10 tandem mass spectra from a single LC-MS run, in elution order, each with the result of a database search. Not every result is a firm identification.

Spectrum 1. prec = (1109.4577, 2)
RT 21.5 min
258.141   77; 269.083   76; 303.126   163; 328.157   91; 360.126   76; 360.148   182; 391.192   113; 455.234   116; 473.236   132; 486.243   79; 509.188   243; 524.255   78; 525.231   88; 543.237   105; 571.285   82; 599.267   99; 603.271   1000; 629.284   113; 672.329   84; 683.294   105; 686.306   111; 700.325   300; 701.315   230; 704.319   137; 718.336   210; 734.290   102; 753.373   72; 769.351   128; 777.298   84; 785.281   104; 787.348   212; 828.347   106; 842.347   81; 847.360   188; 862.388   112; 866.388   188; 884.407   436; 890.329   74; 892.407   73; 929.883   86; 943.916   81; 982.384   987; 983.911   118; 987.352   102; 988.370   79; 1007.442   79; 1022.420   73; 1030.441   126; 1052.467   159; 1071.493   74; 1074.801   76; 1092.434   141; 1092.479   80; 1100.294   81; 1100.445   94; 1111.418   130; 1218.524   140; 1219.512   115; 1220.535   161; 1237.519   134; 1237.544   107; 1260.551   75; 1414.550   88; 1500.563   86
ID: TNSGISSASGGSTEPTT(ph)PDSER
Reliability: favoured, 65%
Competing matches: TNSGISSASGGSTEPT(ph)TPDSER (outside chance, 25%)
The peaks do not settle the modification site.
Organism: Homo sapiens | Neutral mass: 2216.901 Da
Marked peaks under the best match: [(391.192, "y3"), (603.271, "y5"), (982.384, "y8"), (1111.418, "y9"), (1500.563, "y14"), (929.883, "y18^2+"), (303.126, "b3"), (360.148, "b4"), (473.236, "b5"), (718.336, "b8"), (862.388, "b10"), (686.306, "y6-H3PO4"), (884.407, "y8-H3PO4"), (777.298, "y15-H2O^2+"), (543.237, "b6-NH3"), (629.284, "b7-H2O"), (700.325, "b8-H2O"), (701.315, "b8-NH3"), (787.348, "b9-H2O"), (1218.524, "b14-H2O"), (1219.512, "b14-NH3"), (1100.445, "precursor-H2O^2+"), (258.141, "internal-SGI")]

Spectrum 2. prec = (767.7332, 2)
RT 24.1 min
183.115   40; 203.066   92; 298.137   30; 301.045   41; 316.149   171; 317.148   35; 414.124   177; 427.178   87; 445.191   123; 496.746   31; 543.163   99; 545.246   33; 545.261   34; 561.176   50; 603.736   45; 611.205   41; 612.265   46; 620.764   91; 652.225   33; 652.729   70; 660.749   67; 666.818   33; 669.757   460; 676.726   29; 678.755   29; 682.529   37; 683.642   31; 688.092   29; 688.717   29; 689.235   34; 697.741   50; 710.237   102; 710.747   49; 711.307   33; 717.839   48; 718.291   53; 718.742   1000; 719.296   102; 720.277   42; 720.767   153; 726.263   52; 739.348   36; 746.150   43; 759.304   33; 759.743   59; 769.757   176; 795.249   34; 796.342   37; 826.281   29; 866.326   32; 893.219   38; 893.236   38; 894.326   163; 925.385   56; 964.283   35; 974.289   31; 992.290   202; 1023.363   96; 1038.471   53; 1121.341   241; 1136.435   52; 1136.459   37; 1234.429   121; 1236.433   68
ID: AKS(ph)EDS(ph)DVELS(ph)D
Reliability: probable, 95%
Competing matches: n/a
Bond coverage: 5 of 11 | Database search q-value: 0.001 | Organism: Homo sapiens | Neutral mass: 1533.452 Da
Marked peaks: [(301.045, "y2"), (414.124, "y3"), (543.163, "y4"), (611.205, "b5"), (893.236, "b7"), (992.290, "b8"), (1121.341, "b9"), (561.176, "b9^2+"), (1234.429, "b10"), (203.066, "y2-H3PO4"), (316.149, "y3-H3PO4"), (445.191, "y4-H3PO4"), (826.281, "y7-H3PO4"), (183.115, "b2-NH3"), (795.249, "b7-H3PO4"), (894.326, "b8-H3PO4"), (974.289, "b8-H2O"), (1023.363, "b9-H3PO4"), (1136.459, "b10-H3PO4"), (652.225, "b11-H3PO4^2+"), (718.742, "precursor-H3PO4^2+")]

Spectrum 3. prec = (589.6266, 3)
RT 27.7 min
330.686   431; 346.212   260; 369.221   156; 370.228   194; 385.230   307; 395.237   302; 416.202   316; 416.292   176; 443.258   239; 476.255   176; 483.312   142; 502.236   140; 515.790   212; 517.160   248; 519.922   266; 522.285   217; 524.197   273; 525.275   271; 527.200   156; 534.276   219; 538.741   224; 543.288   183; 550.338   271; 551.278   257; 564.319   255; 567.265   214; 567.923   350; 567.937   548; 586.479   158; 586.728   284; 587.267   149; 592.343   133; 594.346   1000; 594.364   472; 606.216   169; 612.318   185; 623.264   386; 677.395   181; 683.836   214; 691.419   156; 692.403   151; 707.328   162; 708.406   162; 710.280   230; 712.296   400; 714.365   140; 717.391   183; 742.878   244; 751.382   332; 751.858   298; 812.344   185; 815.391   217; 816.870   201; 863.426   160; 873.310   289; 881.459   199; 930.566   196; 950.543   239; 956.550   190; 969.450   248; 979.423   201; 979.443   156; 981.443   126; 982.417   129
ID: KPGTPLPPPATS(ph)PSSPR
Reliability: outside chance, 30%
Competing matches: KPGTPLPPPATSPSS(ph)PR (outside chance, 20%); KPGTPLPPPATSPS(ph)SPR (outside chance, 15%)
The peaks do not settle the modification site.
Neutral mass: 1765.858 Da
Marked peaks under the best match: [(543.288, "y5"), (710.280, "y6"), (979.423, "y9"), (538.741, "y10^2+"), (587.267, "y11^2+"), (594.364, "b6"), (691.419, "b7"), (346.212, "b7^2+"), (443.258, "b9^2+"), (956.550, "b10"), (525.275, "y5-H2O"), (612.318, "y6-H3PO4"), (881.459, "y9-H3PO4"), (683.836, "y13-NH3^2+")]

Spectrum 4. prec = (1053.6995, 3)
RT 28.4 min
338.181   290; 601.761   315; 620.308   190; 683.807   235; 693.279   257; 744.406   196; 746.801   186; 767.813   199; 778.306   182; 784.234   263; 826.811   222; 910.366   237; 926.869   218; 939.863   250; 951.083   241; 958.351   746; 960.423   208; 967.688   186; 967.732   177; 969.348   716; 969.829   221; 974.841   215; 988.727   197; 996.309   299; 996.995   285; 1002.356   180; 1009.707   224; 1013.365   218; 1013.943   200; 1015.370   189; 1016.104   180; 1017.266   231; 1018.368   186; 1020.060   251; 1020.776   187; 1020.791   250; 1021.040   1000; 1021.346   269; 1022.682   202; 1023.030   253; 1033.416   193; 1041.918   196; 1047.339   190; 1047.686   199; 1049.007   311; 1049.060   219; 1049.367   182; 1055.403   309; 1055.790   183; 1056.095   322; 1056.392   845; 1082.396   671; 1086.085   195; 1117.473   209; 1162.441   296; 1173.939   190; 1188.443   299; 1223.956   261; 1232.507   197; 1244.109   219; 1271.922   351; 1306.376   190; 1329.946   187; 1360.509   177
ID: GLNGC(cam)DS(ph)PDPDADDSVGHS(ph)PES(ph)EDKYR
Reliability: outside chance, 15%
Competing matches: GLNGC(cam)DS(ph)PDPDADDS(ph)VGHS(ph)PESEDKYR (outside chance, 15%)
The peaks do not settle the modification site.
Neutral mass: 3158.077 Da
Marked peaks under the best match: [(338.181, "y2"), (1082.396, "y18^2+"), (1188.443, "y20^2+"), (1271.922, "y21^2+"), (996.995, "y25^3+"), (784.234, "b7"), (996.309, "b9"), (1033.416, "y18-H3PO4^2+"), (1021.040, "precursor-H3PO4^3+"), (1047.686, "precursor-H2O^3+")]

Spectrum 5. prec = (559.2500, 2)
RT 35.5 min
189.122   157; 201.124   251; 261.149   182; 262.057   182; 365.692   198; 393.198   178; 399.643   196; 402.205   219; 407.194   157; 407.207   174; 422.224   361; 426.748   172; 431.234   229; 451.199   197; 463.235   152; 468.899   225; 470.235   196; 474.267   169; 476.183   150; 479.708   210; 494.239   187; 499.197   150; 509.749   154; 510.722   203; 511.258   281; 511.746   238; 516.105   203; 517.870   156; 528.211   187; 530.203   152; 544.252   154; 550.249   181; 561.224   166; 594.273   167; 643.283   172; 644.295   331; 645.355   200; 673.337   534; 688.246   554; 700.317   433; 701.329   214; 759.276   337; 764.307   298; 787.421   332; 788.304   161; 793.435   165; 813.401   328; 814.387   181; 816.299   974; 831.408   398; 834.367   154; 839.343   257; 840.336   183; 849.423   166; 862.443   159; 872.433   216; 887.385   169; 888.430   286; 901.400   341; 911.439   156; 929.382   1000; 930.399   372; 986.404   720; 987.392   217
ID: ASS(ph)PHQAGLGL
Reliability: probable, 85%
Competing matches: AS(ph)SPHQAGLGL (outside chance, 10%)
The peaks do not settle the modification site.
Bond coverage: 5 of 10 | Organism: Homo sapiens | Neutral mass: 1116.485 Da | Termini: one end was not made by the enzyme
Marked peaks under the best match: [(189.122, "y2"), (688.246, "b6"), (759.276, "b7"), (816.299, "b8"), (929.382, "b9"), (986.404, "b10"), (431.234, "y9-H3PO4^2+"), (399.643, "b8-H2O^2+"), (831.408, "b9-H3PO4"), (888.430, "b10-H3PO4"), (788.304, "a8"), (550.249, "precursor-H2O^2+")]

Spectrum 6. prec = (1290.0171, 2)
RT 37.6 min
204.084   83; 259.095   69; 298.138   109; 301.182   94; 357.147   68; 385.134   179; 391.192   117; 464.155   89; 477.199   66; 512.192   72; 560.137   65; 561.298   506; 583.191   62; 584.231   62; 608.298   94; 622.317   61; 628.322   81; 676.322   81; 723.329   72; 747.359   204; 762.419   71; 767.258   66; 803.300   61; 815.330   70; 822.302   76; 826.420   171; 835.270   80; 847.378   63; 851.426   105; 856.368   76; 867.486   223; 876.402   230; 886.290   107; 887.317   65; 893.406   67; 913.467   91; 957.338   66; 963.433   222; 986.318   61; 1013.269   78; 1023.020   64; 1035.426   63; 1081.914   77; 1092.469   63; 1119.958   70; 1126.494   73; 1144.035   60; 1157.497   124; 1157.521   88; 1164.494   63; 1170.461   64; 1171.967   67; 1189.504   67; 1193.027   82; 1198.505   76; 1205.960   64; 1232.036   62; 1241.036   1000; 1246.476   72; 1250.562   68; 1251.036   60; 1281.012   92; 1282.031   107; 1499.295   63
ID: PAEQS(ph)LDMEEKDYSEADGLSER
Reliability: secure, 99%
Competing matches: n/a
Bond coverage: 8 of 21 | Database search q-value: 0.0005 | Organism: Homo sapiens | Neutral mass: 2578.020 Da
Marked peaks: [(391.192, "y3"), (561.298, "y5"), (676.322, "y6"), (747.359, "y7"), (876.402, "y8"), (963.433, "y9"), (1126.494, "y10"), (298.138, "b3"), (1092.469, "y19-H3PO4^2+"), (608.298, "b6-H3PO4"), (723.329, "b7-H3PO4"), (803.300, "b7-H2O"), (1241.036, "precursor-H3PO4^2+"), (1281.012, "precursor-H2O^2+")]

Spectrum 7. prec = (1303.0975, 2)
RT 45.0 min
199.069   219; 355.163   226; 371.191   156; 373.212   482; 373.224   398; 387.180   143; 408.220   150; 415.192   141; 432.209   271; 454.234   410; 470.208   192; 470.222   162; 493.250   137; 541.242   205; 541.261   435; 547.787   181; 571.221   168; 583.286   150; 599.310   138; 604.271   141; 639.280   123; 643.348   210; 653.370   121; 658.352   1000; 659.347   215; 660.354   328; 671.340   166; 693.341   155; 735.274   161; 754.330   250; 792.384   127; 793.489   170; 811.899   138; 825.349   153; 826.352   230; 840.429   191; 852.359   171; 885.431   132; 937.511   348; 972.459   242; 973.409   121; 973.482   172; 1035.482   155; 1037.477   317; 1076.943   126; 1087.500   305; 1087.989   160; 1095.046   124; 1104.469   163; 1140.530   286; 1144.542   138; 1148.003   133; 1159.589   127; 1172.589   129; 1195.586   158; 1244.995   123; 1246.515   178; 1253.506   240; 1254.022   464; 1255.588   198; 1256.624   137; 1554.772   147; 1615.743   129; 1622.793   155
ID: SSSGLPAADVSPATAEEPLS(ph)PSTPTR
Reliability: probable, 90%
Competing matches: n/a
Bond coverage: 8 of 25 | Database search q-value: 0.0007 | Organism: Homo sapiens | Neutral mass: 2604.180 Da | Termini: one end was not made by the enzyme
Marked peaks: [(373.224, "y3"), (658.352, "y6"), (825.349, "y7"), (1035.482, "y9"), (1087.500, "y21^2+"), (432.209, "b5"), (671.340, "b8"), (885.431, "b10"), (972.459, "b11"), (937.511, "y9-H3PO4"), (1195.586, "y11-H3PO4"), (1615.743, "y15-H2O"), (1622.793, "y16-H3PO4"), (811.899, "y16-H3PO4^2+"), (1095.046, "y22-H3PO4^2+"), (355.163, "internal-PAAD"), (470.222, "internal-PATAE"), (541.261, "internal-PAADVS")]

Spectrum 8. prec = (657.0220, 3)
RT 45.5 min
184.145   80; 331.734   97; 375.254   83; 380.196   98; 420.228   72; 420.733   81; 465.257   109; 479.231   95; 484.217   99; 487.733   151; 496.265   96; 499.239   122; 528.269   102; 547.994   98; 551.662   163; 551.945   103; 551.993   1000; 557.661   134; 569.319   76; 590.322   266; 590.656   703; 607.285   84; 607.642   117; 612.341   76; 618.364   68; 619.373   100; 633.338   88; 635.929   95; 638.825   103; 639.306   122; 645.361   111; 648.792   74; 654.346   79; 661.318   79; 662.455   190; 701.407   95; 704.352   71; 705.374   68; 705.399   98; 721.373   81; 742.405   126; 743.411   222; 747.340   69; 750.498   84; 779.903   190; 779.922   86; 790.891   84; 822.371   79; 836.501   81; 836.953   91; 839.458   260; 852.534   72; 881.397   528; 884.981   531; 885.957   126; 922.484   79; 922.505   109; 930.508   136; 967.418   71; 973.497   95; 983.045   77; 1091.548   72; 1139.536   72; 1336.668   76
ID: TVPIKPLIS(ph)TPPVSSQPK
Reliability: uncertain, 40%
Competing matches: TVPIKPLIST(ph)PPVSSQPK (uncertain, 40%)
The peaks do not settle the modification site.
Neutral mass: 1968.044 Da
Marked peaks under the best match: [(645.361, "y6"), (742.405, "y7"), (839.458, "y8"), (420.228, "y8^2+"), (779.922, "y14^2+"), (884.981, "y16^2+"), (590.322, "y16^3+"), (375.254, "b7^2+"), (528.269, "y5-H2O"), (922.505, "y9-H2O"), (618.364, "y12-H3PO4^2+"), (619.373, "b6-NH3"), (654.346, "b12-NH3^2+")]

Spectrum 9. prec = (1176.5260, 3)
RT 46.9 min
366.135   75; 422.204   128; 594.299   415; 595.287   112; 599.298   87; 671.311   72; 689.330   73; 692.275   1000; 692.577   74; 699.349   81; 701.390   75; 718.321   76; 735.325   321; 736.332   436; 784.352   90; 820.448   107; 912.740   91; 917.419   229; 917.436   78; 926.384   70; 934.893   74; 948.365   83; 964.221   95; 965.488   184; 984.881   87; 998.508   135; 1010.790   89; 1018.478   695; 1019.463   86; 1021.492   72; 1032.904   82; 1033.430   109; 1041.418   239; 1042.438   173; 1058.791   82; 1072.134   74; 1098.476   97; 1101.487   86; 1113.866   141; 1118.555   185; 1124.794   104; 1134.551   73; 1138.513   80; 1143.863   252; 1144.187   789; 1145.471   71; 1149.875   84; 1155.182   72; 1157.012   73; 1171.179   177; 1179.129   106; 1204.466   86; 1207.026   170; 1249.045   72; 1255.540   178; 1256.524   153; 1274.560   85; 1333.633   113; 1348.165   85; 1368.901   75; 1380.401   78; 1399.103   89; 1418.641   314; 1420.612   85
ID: RVS(ph)GPDPKPGS(ph)NC(cam)SPAQSVLSEVPSVPTN(deam)GM(ox)AK
Reliability: probable, 90%
Competing matches: n/a
Bond coverage: 8 of 32 | Organism: Homo sapiens | Neutral mass: 3526.556 Da
Marked peaks: [(422.204, "y4"), (735.325, "y7"), (1018.478, "y10"), (1333.633, "y13"), (1418.641, "y27^2+"), (692.275, "b6"), (917.419, "b8"), (948.365, "b17^2+"), (1041.418, "b19^2+"), (1255.540, "b23^2+"), (718.321, "y7-NH3"), (1249.045, "y24-NH3^2+"), (594.299, "b6-H3PO4"), (1032.904, "b19-NH3^2+"), (1157.012, "b22-H3PO4^2+"), (1143.863, "precursor-H3PO4^3+"), (1155.182, "precursor-CH4SO^3+")]

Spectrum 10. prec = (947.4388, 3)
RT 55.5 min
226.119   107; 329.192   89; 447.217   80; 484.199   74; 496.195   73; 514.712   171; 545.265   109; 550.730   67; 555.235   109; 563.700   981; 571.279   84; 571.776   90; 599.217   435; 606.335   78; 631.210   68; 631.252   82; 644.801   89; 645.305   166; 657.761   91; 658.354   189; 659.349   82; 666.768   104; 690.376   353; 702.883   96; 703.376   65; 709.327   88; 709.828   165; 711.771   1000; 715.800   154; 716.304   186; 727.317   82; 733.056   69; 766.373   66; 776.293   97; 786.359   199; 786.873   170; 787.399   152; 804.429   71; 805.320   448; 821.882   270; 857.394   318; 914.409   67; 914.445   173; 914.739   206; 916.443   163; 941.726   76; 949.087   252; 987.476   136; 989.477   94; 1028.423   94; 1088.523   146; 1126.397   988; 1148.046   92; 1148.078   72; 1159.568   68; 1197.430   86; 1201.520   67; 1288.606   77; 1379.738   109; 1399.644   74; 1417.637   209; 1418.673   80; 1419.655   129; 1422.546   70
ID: unidentified
Neutral mass: 2839.295 Da

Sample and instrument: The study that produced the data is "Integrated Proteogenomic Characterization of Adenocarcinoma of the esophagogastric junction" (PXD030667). This sample is of Homo sapiens origin. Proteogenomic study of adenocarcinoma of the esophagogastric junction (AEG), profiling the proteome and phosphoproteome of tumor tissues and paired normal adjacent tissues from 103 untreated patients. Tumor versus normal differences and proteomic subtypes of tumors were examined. The enzyme used for digestion was trypsin. The instrument was autoflex.